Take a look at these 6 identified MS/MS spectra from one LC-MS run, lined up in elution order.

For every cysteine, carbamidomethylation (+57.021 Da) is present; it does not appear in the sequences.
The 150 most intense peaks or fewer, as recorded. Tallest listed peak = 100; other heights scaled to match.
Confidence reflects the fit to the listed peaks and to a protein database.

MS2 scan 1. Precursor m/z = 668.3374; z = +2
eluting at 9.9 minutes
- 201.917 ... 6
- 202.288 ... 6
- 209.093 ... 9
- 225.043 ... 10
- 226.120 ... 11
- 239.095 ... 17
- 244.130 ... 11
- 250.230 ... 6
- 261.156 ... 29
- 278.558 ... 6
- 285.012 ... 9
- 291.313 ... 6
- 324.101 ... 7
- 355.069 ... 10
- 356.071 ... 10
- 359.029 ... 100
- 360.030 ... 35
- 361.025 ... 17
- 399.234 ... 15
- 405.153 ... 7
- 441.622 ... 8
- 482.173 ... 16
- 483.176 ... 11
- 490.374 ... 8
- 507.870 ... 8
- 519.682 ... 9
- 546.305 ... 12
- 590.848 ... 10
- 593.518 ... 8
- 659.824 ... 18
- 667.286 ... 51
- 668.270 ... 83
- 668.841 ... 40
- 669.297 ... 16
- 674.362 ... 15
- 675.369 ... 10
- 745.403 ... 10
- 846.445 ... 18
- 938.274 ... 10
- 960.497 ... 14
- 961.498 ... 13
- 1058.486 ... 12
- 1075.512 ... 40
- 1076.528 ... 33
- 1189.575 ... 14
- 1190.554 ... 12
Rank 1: RLEFQATNDNK
Reliability: 0.99
Formula: C56H90N18O20
Monoisotopic mass: 1334.6579 Da
Explained intensity: 28%
Fragment matches:
- y2-NH3, 244.130
- y2, 261.156
- b3, 399.234
- b4, 546.305
- prec-NH3++, 659.824
- b5, 674.362
- b5 isotope, 675.369
- b6, 745.403
- b7, 846.445
- b8, 960.497
- b8 isotope, 961.498
- b9-NH3, 1058.486
- b9, 1075.512
- b10, 1189.575

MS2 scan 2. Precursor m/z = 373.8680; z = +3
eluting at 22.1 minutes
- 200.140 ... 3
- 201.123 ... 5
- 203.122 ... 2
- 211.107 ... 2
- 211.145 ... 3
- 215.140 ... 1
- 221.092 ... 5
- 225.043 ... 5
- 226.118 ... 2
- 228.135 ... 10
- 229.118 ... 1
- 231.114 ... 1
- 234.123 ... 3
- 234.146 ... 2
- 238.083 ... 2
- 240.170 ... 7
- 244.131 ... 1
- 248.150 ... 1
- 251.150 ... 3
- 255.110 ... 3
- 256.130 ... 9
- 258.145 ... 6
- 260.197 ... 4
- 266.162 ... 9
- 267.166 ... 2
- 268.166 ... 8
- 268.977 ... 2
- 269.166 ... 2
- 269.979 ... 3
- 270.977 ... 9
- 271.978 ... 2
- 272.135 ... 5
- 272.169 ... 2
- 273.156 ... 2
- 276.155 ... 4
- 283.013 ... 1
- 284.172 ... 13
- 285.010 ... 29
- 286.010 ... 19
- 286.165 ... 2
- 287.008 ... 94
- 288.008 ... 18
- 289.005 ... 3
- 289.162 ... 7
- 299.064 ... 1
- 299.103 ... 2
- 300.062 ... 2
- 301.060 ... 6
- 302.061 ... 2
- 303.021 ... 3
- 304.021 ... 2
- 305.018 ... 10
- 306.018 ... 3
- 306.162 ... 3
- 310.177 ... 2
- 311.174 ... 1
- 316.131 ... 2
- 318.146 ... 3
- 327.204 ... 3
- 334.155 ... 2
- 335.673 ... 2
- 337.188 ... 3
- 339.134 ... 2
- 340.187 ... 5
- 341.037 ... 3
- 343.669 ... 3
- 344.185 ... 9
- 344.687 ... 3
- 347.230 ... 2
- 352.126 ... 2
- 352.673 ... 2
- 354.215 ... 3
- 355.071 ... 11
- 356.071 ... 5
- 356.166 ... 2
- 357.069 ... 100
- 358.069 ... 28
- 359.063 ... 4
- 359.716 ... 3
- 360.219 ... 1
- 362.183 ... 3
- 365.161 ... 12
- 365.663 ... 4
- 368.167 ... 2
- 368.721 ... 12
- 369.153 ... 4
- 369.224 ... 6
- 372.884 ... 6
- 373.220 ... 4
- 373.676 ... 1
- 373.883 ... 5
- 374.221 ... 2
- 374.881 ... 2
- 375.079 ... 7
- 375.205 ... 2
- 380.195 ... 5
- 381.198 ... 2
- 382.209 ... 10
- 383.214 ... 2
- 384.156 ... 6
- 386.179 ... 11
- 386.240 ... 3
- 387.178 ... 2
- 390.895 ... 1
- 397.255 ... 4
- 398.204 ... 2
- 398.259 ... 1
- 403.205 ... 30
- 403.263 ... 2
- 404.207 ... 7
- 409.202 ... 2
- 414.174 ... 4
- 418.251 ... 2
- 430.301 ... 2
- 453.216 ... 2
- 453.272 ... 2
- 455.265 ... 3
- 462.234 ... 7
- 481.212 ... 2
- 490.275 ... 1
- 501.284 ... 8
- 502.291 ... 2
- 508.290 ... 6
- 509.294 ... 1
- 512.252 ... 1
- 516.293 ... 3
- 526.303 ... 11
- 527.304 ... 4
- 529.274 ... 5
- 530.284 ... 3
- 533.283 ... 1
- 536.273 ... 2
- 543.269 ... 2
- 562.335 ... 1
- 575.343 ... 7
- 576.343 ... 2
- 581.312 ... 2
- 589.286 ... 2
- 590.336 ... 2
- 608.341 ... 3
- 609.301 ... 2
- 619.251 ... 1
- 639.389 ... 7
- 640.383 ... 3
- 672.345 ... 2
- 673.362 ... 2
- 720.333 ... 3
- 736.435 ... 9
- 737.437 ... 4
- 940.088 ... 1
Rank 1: YGYPIEIHK
Reliability: 0.90
Formula: C54H78N12O14
Monoisotopic mass: 1118.5760 Da
Explained intensity: 13%
Fragment matches:
- b2, 221.092
- y2-H2O, 266.162
- y2-H2O isotope, 267.166
- y2, 284.172
- y6-H2O++, 359.716
- y6-H2O++ isotope, 360.219
- y6++, 368.721
- y6++ isotope, 369.224
- b3, 384.156
- y3, 397.255
- y3 isotope, 398.259
- a4, 453.216
- b4, 481.212
- y4-H2O, 508.290
- y4-H2O isotope, 509.294
- y4, 526.303
- y4 isotope, 527.304
- y5, 639.389
- y6, 736.435
- y6 isotope, 737.437

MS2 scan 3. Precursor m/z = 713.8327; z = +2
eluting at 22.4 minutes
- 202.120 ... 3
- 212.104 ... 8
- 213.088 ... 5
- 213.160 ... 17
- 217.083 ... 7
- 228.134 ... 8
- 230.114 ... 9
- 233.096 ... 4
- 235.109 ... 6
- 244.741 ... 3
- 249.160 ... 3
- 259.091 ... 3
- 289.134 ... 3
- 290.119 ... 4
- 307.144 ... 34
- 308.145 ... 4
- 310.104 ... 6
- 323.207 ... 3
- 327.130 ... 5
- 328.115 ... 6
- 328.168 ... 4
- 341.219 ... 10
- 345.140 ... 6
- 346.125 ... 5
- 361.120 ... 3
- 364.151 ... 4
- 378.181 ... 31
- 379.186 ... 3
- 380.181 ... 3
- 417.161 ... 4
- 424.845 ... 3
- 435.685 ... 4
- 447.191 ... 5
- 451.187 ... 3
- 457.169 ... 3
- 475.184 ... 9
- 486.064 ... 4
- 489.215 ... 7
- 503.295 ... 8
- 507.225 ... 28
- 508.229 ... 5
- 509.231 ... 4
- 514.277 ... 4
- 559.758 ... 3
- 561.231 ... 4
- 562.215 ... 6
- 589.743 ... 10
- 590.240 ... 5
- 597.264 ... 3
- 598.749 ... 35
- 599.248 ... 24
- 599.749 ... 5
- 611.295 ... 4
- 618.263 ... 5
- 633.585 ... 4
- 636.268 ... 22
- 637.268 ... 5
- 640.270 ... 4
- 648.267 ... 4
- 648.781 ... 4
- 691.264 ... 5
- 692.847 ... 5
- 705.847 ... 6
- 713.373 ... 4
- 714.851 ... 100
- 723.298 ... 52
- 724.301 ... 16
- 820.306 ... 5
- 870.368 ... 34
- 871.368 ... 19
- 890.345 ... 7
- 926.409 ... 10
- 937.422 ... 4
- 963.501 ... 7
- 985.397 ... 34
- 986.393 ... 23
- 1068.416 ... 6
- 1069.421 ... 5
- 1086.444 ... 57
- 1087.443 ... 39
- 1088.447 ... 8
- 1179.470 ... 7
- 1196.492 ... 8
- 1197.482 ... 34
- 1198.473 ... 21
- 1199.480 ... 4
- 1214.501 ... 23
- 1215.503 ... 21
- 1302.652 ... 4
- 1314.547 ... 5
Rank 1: LVQTDFSEEACK
Reliability: 0.99
Formula: C60H95N15O23S
Monoisotopic mass: 1425.6446 Da
Explained intensity: 68%
Fragment matches:
- int QT-CO, 202.120
- int QT-H2O, 212.104
- b2, 213.160
- int TD, 217.083
- int VQ, 228.134
- int QT, 230.114
- int FS, 235.109
- int EE, 259.091
- y2-H2O, 289.134
- y2-NH3, 290.119
- y2, 307.144
- y2 isotope, 308.145
- b3-H2O, 323.207
- int QTD-H2O, 327.130
- int SEE-H2O, 328.115
- b3, 341.219
- int QTD, 345.140
- int SEE, 346.125
- int EAC, 361.120
- int TDF, 364.151
- y3, 378.181
- y3 isotope, 379.186
- int SEEA, 417.161
- y7++, 435.685
- y4-H2O, 489.215
- y4, 507.225
- y4 isotope, 508.229
- y10-H2O++, 598.749
- y10-H2O++ isotope, 599.248
- y10-H2O++ 2nd isotope, 599.749
- y5, 636.268
- y5 isotope, 637.268
- y11-NH3++, 648.781
- y6, 723.298
- y6 isotope, 724.301
- y7, 870.368
- y7 isotope, 871.368
- y8, 985.397
- y8 isotope, 986.393
- y9, 1086.444
- y9 isotope, 1087.443
- y9 2nd isotope, 1088.447
- y10-H2O, 1196.492
- y10-NH3, 1197.482
- y10, 1214.501
- y10 isotope, 1215.503

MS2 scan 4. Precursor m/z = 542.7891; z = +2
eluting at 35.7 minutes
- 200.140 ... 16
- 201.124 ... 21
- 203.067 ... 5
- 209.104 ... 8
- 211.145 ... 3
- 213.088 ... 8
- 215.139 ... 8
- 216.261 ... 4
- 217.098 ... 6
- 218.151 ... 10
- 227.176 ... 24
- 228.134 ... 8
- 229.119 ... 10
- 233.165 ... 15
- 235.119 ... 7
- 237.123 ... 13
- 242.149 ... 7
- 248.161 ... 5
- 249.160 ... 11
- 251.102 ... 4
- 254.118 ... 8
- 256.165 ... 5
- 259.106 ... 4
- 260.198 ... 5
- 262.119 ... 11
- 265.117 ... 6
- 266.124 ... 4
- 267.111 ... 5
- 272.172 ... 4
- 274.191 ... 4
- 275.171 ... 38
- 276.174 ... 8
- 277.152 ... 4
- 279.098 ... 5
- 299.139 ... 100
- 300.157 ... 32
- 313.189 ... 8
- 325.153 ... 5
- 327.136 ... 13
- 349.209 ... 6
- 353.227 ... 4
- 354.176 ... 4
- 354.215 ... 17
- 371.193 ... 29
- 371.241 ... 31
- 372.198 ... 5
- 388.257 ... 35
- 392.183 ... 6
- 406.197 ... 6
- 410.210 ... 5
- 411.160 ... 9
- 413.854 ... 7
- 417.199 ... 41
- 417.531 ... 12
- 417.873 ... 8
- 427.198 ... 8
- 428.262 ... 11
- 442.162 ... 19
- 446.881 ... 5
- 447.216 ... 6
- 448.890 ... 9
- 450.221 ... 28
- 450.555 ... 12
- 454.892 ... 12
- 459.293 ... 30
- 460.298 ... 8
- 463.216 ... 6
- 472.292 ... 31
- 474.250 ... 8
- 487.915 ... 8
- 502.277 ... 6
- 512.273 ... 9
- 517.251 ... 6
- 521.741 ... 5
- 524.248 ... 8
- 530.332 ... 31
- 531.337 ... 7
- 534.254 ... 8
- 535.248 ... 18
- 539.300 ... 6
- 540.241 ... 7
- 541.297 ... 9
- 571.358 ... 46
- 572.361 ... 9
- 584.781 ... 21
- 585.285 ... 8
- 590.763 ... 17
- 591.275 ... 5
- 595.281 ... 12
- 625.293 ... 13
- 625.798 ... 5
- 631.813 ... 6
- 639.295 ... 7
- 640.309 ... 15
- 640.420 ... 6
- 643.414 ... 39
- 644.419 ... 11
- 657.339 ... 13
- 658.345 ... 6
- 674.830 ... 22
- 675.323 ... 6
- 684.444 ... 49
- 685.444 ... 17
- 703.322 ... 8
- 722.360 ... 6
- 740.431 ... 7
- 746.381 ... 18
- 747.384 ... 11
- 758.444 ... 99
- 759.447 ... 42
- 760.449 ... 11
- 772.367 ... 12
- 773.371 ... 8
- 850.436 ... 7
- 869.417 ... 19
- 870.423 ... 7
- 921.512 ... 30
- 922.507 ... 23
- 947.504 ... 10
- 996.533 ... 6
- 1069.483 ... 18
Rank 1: YYDLAALGAK
Reliability: 0.99
Formula: C51H77N11O15
Monoisotopic mass: 1083.5601 Da
Explained intensity: 41%
Fragment matches:
- y2-H2O, 200.140
- y2-NH3, 201.124
- y2, 218.151
- int ALG, 242.149
- int LAA, 256.165
- y3, 275.171
- y3 isotope, 276.174
- a2, 299.139
- int DLA, 300.157
- int AALG, 313.189
- b2, 327.136
- int DLAA, 371.193
- int DLAA isotope, 372.198
- y4, 388.257
- int YDL, 392.183
- b3, 442.162
- y5, 459.293
- y5 isotope, 460.298
- y6, 530.332
- y6 isotope, 531.337
- y7, 643.414
- y7 isotope, 644.419
- y8-H2O, 740.431
- y8, 758.444
- y8 isotope, 759.447
- y8 2nd isotope, 760.449
- y9, 921.512
- y9 isotope, 922.507

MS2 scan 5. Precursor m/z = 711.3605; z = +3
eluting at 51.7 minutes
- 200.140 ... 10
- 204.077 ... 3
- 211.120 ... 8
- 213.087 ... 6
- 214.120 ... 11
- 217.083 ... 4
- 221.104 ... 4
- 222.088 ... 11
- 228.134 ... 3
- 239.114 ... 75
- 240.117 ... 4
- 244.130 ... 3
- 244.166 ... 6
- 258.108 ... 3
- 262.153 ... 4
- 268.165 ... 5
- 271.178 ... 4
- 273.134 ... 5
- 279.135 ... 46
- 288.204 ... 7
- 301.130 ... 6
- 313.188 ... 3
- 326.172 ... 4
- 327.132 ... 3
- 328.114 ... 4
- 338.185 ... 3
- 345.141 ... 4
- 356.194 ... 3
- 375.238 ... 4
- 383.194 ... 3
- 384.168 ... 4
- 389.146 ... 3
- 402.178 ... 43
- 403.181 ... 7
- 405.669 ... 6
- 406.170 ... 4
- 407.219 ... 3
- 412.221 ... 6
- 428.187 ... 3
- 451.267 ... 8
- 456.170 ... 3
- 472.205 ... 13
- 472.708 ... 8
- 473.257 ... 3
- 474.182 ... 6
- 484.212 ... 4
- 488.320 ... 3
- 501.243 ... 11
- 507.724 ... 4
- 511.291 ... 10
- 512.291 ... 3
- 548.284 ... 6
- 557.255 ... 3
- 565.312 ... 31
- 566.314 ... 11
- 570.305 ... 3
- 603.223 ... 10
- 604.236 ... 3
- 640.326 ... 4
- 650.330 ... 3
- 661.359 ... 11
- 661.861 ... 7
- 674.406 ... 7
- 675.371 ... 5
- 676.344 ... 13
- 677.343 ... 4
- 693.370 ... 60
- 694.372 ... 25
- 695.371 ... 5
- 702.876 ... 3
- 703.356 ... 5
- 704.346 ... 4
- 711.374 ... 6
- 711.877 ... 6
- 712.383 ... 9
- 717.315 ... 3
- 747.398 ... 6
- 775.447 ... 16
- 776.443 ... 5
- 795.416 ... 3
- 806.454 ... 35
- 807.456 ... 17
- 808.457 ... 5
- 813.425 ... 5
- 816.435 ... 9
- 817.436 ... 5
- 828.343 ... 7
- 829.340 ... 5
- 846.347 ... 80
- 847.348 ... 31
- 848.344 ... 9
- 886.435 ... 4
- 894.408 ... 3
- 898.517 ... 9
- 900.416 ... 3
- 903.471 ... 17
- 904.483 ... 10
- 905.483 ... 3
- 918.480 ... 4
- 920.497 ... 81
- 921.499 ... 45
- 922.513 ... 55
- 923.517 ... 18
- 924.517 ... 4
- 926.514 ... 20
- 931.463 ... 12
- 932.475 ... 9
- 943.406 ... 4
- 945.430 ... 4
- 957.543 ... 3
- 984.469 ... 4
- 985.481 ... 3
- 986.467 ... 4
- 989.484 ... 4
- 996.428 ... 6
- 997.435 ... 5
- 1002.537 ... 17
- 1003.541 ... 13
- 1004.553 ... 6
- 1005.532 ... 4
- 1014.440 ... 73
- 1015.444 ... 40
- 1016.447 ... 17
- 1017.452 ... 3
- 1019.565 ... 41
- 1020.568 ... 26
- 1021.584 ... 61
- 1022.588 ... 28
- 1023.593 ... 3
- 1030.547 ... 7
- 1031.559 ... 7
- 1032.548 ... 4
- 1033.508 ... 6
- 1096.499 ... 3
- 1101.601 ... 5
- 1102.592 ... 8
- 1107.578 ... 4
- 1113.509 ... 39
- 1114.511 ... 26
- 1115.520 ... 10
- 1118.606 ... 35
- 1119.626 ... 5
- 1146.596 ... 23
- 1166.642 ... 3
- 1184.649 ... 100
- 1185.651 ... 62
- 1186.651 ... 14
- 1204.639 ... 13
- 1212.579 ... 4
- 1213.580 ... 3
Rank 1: (ac)-STDQEKDPAVVNLQNYLR
Reliability: 0.99
Formula: C91H146N26O33
Monoisotopic mass: 2131.0546 Da
Explained intensity: 50%
Fragment matches:
- int NL-CO, 200.140
- b2-H2O, 213.087
- int VN, 214.120
- int TD, 217.083
- int NL, 228.134
- int KD, 244.130
- int QE, 258.108
- int PAV, 268.165
- y2-NH3, 271.178
- y2, 288.204
- int VVN, 313.188
- int TDQ-H2O, 327.132
- b3-H2O, 328.114
- int TDQ, 345.141
- int NLQ, 356.194
- int DPAV, 383.194
- int QNY, 406.170
- int KDPA, 412.221
- y3, 451.267
- b4-H2O, 456.170
- b8++, 472.205
- b8++ isotope, 472.708
- b4, 474.182
- b9++, 507.724
- y4-NH3, 548.284
- b10++, 557.255
- y4, 565.312
- y4 isotope, 566.314
- b5, 603.223
- y5-NH3, 676.344
- y5-NH3 isotope, 677.343
- y5, 693.370
- y5 isotope, 694.372
- y5 2nd isotope, 695.371
- y6, 806.454
- y6 isotope, 807.456
- y6 2nd isotope, 808.457
- b7-H2O, 828.343
- b7-H2O isotope, 829.340
- b7, 846.347
- b7 isotope, 847.348
- b7 2nd isotope, 848.344
- y7-NH3, 903.471
- y7, 920.497
- y7 isotope, 921.499
- b8, 943.406
- b9-H2O, 996.428
- b9-H2O isotope, 997.435
- y8-NH3, 1002.537
- y8-NH3 isotope, 1003.541
- y8-NH3 2nd isotope, 1004.553
- b9, 1014.440
- b9 isotope, 1015.444
- b9 2nd isotope, 1016.447
- b9 3rd isotope, 1017.452
- y8, 1019.565
- y8 isotope, 1020.568
- y9-NH3, 1101.601
- b10, 1113.509
- b10 isotope, 1114.511
- b10 2nd isotope, 1115.520
- b11, 1212.579
- b11 isotope, 1213.580
Another precursor seems to contribute: THYVFTWILSR/2 at m/z 711.88, with b2 239.114, y2 262.153, y3 375.238, b3 402.178, y4 488.320, b4 501.243, y6 775.447, y7 922.513, y8 1021.584, y9 1184.649

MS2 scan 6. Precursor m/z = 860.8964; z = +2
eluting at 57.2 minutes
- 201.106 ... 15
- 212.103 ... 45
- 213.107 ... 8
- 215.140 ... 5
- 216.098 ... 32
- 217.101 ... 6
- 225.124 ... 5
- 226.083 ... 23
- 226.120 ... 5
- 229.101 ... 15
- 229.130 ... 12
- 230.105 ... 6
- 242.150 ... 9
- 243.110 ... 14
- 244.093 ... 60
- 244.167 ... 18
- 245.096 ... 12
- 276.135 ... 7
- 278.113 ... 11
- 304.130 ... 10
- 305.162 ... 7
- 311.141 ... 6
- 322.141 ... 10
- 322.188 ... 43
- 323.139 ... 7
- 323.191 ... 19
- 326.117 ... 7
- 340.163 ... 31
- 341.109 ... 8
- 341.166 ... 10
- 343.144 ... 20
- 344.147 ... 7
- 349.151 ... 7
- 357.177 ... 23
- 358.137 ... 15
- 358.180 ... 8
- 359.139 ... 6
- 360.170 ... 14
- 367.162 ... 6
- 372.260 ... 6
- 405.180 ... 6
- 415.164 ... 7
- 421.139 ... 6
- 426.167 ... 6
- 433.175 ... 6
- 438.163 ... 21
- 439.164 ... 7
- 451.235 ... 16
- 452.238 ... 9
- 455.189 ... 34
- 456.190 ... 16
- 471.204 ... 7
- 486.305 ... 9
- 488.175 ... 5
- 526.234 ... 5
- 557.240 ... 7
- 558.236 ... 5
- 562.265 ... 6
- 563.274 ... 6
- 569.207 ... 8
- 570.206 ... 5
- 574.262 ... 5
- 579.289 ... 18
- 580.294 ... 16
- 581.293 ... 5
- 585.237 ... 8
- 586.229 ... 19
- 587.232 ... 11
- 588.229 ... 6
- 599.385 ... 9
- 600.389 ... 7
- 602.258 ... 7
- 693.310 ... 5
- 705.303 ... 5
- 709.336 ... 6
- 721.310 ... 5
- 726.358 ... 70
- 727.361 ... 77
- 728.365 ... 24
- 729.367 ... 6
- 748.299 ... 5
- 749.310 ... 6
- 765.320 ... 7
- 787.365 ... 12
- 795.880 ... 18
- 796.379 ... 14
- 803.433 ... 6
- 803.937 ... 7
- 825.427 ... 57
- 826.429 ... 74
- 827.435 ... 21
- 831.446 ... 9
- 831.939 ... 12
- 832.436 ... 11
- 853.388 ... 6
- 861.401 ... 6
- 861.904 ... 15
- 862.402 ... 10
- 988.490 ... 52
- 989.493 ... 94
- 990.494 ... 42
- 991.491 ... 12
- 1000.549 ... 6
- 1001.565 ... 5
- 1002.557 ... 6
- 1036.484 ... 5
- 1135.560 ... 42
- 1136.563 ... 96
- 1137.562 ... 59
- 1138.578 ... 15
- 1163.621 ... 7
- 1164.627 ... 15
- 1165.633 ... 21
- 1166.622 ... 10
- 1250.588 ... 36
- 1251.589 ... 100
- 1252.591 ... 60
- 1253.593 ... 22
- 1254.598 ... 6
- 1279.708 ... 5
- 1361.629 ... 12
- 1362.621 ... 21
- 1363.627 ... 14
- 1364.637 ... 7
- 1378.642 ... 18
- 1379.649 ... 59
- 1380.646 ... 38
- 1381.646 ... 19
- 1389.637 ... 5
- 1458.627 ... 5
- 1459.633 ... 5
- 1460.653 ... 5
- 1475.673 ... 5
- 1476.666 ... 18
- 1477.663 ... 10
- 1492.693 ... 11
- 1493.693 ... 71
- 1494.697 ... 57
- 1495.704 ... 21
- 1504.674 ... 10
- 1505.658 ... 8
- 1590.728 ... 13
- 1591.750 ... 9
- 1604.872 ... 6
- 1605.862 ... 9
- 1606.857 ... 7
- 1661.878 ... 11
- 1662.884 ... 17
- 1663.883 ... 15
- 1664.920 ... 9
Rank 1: MPNQDFYVFQEFR
Reliability: 0.99
Formula: C80H109N19O22S
Monoisotopic mass: 1719.7715 Da
Explained intensity: 26%
Fragment matches:
- a2, 201.106
- b2, 229.101
- b2 isotope, 230.105
- y2-NH3, 305.162
- y2, 322.188
- y2 isotope, 323.191
- b3-NH3, 326.117
- int PNQ, 340.163
- int PNQ isotope, 341.166
- b3, 343.144
- b3 isotope, 344.147
- int NQD, 358.137
- int NQD isotope, 359.139
- int FQE, 405.180
- int DFY, 426.167
- y3, 451.235
- y3 isotope, 452.238
- int PNQD, 455.189
- int PNQD isotope, 456.190
- b4, 471.204
- a5, 558.236
- y4-NH3, 562.265
- b5-NH3, 569.207
- b5-NH3 isotope, 570.206
- y4, 579.289
- b5, 586.229
- b5 isotope, 587.232
- int PNQDF, 602.258
- y5-NH3, 709.336
- y5, 726.358
- int PNQDFY, 765.320
- y6, 825.427
- y7, 988.490
- y8, 1135.560
- y9, 1250.588
- y10-NH3, 1361.629
- y10, 1378.642
- y11-NH3, 1475.673
- y11, 1492.693
Another precursor seems to contribute: NEIQGYTIGPETIYCQLINKPK/3 at m/z 860.45, with b2 244.093, y2 244.167, b3 357.177, y3 372.260, y4 486.305, y5 599.385, y9 1163.621

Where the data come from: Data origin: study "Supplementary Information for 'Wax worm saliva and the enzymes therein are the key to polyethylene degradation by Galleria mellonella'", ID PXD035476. Taxonomy: Galleria mellonella. Experimental condition: material: saliva; time: larva; medium: beeswax. The sample was digested using trypsin. Measured on Q Exactive HF.